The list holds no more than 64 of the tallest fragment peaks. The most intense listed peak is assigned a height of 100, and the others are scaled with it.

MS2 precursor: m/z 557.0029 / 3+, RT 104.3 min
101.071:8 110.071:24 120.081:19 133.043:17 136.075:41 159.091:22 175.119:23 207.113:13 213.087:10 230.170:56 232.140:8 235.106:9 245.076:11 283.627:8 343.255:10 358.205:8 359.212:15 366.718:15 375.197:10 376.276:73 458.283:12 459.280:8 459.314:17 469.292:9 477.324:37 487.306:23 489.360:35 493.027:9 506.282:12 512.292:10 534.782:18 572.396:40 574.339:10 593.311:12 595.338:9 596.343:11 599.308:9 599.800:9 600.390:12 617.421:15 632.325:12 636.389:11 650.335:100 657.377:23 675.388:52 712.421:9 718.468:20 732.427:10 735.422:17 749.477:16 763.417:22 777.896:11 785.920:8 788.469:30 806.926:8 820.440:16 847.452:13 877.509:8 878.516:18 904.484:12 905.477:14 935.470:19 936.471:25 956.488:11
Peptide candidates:
1) [TMT6plex]-SIGSTIYTQLK[TMT6plex] - 99%
Calculated mass: 1667.9864 Da; Mass error: +0.3 ppm; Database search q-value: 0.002; From protein: Prominin 2 (PROM2, A0ABI7XZV1); Location: 236-246; Stretches of unproven order: S1-G3
Annotation: 101.071 is immonium Q | 136.075 is immonium Y | 230.170 is whole tag | 376.276 is y1 | 459.314 is a3 | 469.292 is b3-H2O | 487.306 is b3 | 489.360 is y2 | 574.339 is b4 | 600.390 is y3-NH3 | 617.421 is y3 | 657.377 is b5-H2O | 675.388 is b5 | 718.468 is y4 | 788.469 is b6

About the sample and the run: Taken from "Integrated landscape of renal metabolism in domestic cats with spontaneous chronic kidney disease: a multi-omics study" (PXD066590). organism=Felis catus. Conditions of this sample: material: kidney medulla. The protein sample was treated with trypsin for digestion. Acquisition instrument: Orbitrap Fusion Lumos.